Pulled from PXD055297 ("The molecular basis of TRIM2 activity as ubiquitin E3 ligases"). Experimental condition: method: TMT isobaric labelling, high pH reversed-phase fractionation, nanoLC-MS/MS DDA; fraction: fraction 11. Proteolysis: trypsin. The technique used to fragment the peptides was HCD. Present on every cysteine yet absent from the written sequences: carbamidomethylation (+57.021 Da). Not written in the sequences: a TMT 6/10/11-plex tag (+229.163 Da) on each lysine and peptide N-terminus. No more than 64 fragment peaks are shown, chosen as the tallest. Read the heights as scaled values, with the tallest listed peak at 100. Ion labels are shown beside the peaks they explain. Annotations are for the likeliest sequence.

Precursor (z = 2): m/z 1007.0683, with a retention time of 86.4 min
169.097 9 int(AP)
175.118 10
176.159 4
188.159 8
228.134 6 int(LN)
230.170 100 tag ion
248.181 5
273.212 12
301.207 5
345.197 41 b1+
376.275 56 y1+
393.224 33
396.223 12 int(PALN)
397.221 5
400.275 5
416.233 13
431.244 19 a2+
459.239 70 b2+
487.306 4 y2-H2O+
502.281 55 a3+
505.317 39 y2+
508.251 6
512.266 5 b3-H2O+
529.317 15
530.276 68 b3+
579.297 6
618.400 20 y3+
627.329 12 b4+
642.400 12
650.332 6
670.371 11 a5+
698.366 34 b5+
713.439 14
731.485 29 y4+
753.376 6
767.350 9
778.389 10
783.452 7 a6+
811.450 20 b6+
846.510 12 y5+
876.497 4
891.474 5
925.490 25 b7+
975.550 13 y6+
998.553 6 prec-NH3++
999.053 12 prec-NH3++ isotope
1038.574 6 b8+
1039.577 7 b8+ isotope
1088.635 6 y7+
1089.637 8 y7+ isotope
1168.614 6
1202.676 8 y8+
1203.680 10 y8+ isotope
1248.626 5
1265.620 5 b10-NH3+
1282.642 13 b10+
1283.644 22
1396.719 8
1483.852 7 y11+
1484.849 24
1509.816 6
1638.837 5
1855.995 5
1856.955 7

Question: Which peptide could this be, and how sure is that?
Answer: DNAPALNIEDLIEK
Match confidence: confident

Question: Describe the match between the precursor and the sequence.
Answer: The m/z should be 1007.0671 in theory, so the error is +1.2 ppm.